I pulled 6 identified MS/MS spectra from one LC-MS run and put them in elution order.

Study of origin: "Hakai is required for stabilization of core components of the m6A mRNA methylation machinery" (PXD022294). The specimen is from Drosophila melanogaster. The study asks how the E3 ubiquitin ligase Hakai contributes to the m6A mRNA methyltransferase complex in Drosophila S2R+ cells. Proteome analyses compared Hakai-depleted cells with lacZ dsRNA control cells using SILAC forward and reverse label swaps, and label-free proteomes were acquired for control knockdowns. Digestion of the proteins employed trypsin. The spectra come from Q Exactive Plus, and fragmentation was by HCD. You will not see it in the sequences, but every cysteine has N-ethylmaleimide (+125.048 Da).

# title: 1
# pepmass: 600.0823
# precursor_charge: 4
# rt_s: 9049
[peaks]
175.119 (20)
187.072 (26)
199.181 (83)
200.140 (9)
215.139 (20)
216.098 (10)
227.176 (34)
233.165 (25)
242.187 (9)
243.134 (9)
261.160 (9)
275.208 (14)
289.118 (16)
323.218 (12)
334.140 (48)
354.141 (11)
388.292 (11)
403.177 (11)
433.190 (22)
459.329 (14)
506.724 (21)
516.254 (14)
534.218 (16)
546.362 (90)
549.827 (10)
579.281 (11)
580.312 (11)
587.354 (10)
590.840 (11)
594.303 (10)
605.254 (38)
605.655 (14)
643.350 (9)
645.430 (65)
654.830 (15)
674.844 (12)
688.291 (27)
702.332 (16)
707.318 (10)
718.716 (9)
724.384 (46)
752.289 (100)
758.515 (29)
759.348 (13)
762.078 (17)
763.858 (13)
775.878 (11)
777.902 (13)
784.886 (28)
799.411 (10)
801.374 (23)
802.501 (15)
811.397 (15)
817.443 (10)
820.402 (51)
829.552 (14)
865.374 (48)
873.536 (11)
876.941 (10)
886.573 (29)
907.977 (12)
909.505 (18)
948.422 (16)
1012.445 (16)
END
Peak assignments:
mz,ion
275.208,y2 +KK
388.292,y3 +L
459.329,y4 +A
546.362,y5 +S
645.430,y6 +V
323.218,y6^2+
758.515,y7 +L
829.552,y8 +A
886.573,y9 +G
909.505,y17^2+
724.384,y20^3+ +TDH
762.078,y21^3+ +L
227.176,b2 +LL
580.312,b5 +TDH
674.844,b12^2+
784.886,b14^2+ +YG
820.402,b15^2+ +A
876.941,b16^2+ +L
775.878,b14-18^2+
811.397,b15-18^2+
199.181,a2
187.072,int(GE)
215.139,int(LT)
242.187,int(KL)
243.134,int(LE)
354.141,int(TDH)
Peptide call: LLTDHPKLEN(deam)GEYGALVSALKK
How sure: 90%

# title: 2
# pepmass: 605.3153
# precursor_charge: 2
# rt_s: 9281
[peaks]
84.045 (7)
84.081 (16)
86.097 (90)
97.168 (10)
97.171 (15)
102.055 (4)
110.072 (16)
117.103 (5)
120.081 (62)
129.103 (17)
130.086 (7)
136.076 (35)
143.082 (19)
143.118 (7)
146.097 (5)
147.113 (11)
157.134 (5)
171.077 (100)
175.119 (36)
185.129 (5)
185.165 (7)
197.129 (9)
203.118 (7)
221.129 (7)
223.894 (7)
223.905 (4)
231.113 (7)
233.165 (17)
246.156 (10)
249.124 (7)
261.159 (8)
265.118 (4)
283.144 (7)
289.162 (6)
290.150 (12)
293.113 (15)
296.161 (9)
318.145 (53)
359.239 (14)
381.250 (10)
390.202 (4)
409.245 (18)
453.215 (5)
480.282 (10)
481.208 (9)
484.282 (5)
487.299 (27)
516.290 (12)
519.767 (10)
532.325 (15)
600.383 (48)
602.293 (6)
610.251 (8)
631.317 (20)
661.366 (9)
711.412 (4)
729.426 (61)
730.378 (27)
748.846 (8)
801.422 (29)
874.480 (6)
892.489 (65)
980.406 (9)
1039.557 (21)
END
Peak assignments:
mz,ion
175.119,y1 +R
246.156,y2 +A
359.239,y3 +L
487.299,y4 +Q
600.383,y5 +L
729.426,y6 +E
892.489,y7 +Y
1039.557,y8 +F
171.077,b2 +(+26)-SG
318.145,b3 +F
481.208,b4 +Y
610.251,b5 +E
711.412,y6-18
874.480,y7-18
143.082,a2
290.150,a3
453.215,a4
157.134,int(LA-28)
185.129,int(LA)
265.118,int(YE-28)
293.113,int(YE)
84.045,immonium E-18
86.097,immonium L/I
102.055,immonium E
120.081,immonium F
136.076,immonium Y
Peptide call: (+26)-SGFYELQLAR
How sure: 85%

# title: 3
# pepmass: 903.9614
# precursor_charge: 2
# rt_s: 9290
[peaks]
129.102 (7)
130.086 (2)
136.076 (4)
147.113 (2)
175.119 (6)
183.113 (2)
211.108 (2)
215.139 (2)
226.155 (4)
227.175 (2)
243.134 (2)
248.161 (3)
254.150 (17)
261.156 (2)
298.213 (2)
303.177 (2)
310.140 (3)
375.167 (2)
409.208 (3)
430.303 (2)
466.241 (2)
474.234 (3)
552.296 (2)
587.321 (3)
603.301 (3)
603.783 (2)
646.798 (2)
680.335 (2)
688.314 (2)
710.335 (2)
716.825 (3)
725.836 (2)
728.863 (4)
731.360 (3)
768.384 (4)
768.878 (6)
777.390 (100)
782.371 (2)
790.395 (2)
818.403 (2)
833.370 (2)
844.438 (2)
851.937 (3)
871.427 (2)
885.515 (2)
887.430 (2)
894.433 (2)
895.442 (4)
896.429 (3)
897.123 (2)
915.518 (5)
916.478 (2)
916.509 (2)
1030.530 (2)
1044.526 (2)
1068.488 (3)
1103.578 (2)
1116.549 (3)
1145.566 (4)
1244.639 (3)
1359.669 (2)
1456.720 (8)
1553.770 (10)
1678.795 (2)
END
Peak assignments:
mz,ion
175.119,y1 +R
303.177,y2 +Q
466.241,y3 +Y
603.301,y4 +H
731.360,y5 +Q
844.438,y6 +L
1044.526,y8 +EA
1145.566,y9 +T
1244.639,y10 +V
1359.669,y11 +D
680.335,y11^2+
1456.720,y12 +P
728.863,y12^2+
1553.770,y13 +P
777.390,y13^2+
254.150,b2 +(+26)-LN
768.384,y13-18^2+
768.878,y13-17^2+
226.155,a2
895.442,prec-17^2+
310.140,int(PPD)
409.208,int(PPDV)
136.076,immonium Y
Peptide call: (+26)-LNPPDVTEALQHYQR
How sure: 85%

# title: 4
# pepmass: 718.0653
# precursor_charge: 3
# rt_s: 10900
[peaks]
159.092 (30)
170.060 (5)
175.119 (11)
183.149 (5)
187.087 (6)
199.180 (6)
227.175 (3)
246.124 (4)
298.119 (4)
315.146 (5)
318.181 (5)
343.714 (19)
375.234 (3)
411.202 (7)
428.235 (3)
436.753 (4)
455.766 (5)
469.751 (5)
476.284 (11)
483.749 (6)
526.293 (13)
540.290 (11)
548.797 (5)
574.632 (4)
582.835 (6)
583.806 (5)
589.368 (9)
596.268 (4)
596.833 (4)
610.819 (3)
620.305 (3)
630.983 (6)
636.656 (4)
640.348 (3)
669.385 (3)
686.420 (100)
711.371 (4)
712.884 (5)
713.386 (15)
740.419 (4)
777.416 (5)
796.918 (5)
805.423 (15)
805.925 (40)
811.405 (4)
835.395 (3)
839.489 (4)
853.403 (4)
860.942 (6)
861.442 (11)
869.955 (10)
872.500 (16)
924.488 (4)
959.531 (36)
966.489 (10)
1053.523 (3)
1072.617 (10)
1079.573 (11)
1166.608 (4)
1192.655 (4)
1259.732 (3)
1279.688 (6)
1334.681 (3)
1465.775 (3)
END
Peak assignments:
mz,ion
175.119,y1 +R
375.234,y3 +TV
476.284,y4 +T
589.368,y5 +L
686.420,y6 +P
343.714,y6^2+
872.500,y7 +W
436.753,y7^2+
959.531,y8 +S
1072.617,y9 +I
596.268,b5
853.403,b7 +KE
966.489,b8 +I
483.749,b8^2+
1079.573,b9 +L
540.290,b9^2+
1192.655,b10 +I
596.833,b10^2+
1279.688,b11 +S
640.348,b11^2+
1465.775,b12 +W
835.395,b7-18
199.180,int(IL-28)
227.175,int(IL)
159.092,immonium W
Peptide call: LDEHTKEILISWPLTTVR selected as M+1
How sure: 99%

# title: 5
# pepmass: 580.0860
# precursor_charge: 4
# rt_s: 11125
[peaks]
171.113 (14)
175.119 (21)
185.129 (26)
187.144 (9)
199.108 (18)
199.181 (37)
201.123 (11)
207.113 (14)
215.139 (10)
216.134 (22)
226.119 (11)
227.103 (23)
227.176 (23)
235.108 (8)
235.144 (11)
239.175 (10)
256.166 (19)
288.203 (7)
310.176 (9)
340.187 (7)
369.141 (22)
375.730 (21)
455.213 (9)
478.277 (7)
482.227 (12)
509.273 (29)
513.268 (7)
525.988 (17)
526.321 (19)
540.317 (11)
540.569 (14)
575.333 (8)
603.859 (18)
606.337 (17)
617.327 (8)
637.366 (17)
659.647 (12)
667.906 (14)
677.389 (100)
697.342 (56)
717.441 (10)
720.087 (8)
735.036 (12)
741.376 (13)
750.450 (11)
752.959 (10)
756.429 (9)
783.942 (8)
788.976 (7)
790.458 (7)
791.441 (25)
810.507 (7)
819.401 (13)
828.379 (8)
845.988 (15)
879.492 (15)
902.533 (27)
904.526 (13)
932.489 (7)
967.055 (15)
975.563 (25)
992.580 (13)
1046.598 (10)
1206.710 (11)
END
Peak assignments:
mz,ion
310.176,y2 +YK
509.273,y4 +AQ
637.366,y5 +K
750.450,y6 +L
375.730,y6^2+
879.492,y7 +E
992.580,y8 +L
1206.710,y10 +TL
603.859,y10^2+
667.906,y11^2+ +K
717.441,y12^2+ +V
752.959,y13^2+ +A
525.988,y14^3+ +A
845.988,y15^2+ +D
902.533,y16^2+ +I
967.055,y17^2+ +E
677.389,y18^3+ +P
720.087,y19^3+ +K
540.317,y19^4+
513.268,b5
741.376,b7 +ID
606.337,b12^2+
783.942,b15^2+ +LLE
904.526,b17^2+ +LK
575.333,prec-18^4+
171.113,int(AV)
187.144,int(TL-28)
199.108,int(PE-28)
199.181,int(LL-28)
215.139,int(TL)
216.134,int(SK)
227.103,int(PE)
227.176,int(LL)
340.187,int(PEI)
455.213,int(PEID)
526.321,y14^3+ M+1
540.569,y19^4+ M+1
Peptide call: ASKPEIDAAVKTLLELKAQYK selected as M+1
How sure: 99%

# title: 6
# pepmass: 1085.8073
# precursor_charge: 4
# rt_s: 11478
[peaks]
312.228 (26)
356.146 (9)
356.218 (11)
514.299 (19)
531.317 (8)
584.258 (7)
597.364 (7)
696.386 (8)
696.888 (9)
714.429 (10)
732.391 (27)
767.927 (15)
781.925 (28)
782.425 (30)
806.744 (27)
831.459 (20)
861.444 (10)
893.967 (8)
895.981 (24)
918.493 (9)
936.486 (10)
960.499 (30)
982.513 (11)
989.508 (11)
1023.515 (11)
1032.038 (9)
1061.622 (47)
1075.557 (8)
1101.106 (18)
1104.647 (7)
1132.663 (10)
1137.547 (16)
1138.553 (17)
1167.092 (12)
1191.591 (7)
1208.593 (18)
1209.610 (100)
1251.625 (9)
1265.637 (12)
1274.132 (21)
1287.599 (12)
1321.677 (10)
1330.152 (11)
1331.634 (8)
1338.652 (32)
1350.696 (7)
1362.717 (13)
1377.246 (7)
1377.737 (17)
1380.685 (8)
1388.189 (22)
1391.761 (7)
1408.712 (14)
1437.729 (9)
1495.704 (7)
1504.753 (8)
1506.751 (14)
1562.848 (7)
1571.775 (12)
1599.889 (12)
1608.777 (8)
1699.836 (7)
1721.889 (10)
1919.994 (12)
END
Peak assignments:
mz,ion
714.429,y6
1061.622,y9 +PHI
531.317,y9^2+
1132.663,y10 +A
1721.889,y15
861.444,y15^2+
982.513,y17^2+ +EI
1032.038,y18^2+ +V
1209.610,y21^2+ +PEE
806.744,y21^3+
1274.132,y22^2+ +E
1338.652,y23^2+ +E
1388.189,y24^2+ +V
1437.729,y25^2+ +V
312.228,b3 +VVI
597.364,b6 +IDG
1104.647,b10
732.391,b13^2+ +TEE
1562.848,b14 +V
781.925,b14^2+
831.459,b15^2+ +V
895.981,b16^2+ +E
1919.994,b17 +E
960.499,b17^2+
1208.593,b32^3+
1330.152,y23-17^2+
1608.777,y28-17^2+
1350.696,b24-17^2+
356.146,int(EEP)
584.258,int(PEEVE)
782.425,b14^2+ M+1
Peptide call: VVIIDGKEHITEEVVEEPEEVEITEEETAPHINVNIVR selected as M+3
How sure: 90%